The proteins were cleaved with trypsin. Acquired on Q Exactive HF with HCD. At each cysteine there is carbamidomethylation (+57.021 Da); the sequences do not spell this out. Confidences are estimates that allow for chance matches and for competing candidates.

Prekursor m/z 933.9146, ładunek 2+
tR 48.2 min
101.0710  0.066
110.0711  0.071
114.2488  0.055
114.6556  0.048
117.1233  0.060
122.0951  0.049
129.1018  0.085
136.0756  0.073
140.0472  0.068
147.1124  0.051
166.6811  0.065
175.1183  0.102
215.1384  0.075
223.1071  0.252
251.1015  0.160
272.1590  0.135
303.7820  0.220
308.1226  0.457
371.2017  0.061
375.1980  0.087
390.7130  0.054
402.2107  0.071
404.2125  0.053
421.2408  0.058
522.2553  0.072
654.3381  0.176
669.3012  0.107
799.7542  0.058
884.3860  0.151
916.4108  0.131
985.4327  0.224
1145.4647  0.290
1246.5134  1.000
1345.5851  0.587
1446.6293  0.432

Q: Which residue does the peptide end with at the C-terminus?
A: R (arginine).

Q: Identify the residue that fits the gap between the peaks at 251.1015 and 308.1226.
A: Gap: 57.0211 | Match: glycine (G) | Residue mass: 57.0215

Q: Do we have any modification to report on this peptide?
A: Negative.

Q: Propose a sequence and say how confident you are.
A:
#1 SYGLTVTCTSQYMEAR (very high)

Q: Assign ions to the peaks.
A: 101.0710: Q immonium | 136.0756: Y immonium | 175.1183: y1 | 215.1384: int. LT | 223.1071: a2 | 251.1015: b2 | 272.1590: int. GLT | 308.1226: b3 | 375.1980: y3 | 522.2553: b5 | 669.3012: y5 | 884.3860: y7 | 985.4327: y8 | 1145.4647: y9 | 1246.5134: y10 | 1345.5851: y11 | 1446.6293: y12

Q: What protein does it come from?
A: ZP domain-containing protein-like (LOC116286477, A0A6P8H8V9, Actinia tenebrosa), residues 46 to 61.

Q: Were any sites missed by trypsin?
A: Count: 0.

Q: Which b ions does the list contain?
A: b2, b3 and b5.